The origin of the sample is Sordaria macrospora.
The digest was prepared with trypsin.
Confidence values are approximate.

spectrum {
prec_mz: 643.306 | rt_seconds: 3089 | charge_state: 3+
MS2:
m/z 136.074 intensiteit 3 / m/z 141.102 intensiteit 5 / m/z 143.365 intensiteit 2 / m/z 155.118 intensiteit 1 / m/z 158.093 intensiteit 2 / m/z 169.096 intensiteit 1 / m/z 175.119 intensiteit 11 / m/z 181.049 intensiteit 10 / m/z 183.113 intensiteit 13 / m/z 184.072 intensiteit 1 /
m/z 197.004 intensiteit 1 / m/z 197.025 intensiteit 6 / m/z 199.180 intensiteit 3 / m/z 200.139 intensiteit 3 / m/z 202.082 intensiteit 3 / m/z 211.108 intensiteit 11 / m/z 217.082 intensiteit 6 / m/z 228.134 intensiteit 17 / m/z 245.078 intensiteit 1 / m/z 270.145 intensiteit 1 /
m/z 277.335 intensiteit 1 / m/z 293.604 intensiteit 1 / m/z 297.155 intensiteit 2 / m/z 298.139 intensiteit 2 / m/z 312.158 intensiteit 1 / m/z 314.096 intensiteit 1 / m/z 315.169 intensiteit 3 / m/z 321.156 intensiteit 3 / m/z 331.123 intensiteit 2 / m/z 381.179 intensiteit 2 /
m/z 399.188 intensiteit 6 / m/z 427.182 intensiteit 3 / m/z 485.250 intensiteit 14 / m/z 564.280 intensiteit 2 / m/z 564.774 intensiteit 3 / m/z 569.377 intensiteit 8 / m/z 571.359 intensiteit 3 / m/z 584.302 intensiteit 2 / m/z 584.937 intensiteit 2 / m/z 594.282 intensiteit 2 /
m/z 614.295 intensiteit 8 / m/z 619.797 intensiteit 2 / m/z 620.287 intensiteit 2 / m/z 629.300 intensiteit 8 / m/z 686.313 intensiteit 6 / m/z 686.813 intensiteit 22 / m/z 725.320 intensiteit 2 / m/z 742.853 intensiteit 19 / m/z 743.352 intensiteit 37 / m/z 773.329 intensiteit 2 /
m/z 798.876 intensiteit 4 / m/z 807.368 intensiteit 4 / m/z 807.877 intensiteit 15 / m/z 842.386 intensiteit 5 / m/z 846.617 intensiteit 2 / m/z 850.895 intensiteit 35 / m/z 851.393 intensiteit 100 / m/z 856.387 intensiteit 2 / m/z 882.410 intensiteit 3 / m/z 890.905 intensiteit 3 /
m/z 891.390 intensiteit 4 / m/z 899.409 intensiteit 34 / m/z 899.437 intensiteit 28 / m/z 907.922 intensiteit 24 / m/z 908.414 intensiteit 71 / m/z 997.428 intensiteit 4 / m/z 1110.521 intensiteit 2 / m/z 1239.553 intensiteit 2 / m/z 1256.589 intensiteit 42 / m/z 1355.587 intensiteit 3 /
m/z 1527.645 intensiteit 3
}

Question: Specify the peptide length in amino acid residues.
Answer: Length: 15 residues.

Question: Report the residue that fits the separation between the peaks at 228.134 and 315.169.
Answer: Taking the difference yields 87.035, in agreement with serine (S), residue mass 87.032.

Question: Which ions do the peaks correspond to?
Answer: [(175.119, "y1"), (485.250, "y3"), (614.295, "y4"), (899.437, "y6"), (564.280, "y8++"), (1256.589, "y9"), (686.313, "y10++"), (742.853, "y11++"), (807.368, "y12++"), (850.895, "y13++"), (907.922, "y14++"), (228.134, "b2"), (315.169, "b3"), (158.093, "y1-NH3"), (321.156, "y2-NH3"), (725.320, "y5-H2O"), (882.410, "y6-NH3"), (997.428, "y7-NH3"), (1110.521, "y8-NH3"), (1239.553, "y9-NH3"), (619.797, "y9-H2O++"), (620.287, "y9-NH3++"), (842.386, "y13-NH3++"), (899.409, "y14-NH3++"), (211.108, "b2-NH3"), (297.155, "b3-H2O"), (298.139, "b3-NH3"), (427.182, "b4-NH3"), (200.139, "a2"), (184.072, "NS-H2O internal"), (202.082, "NS internal"), (217.082, "SE internal"), (245.078, "DE internal"), (331.123, "NSE internal"), (136.074, "immonium Y")]

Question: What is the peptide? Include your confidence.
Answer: INSELDELDREEFYR
Est. probability: 99%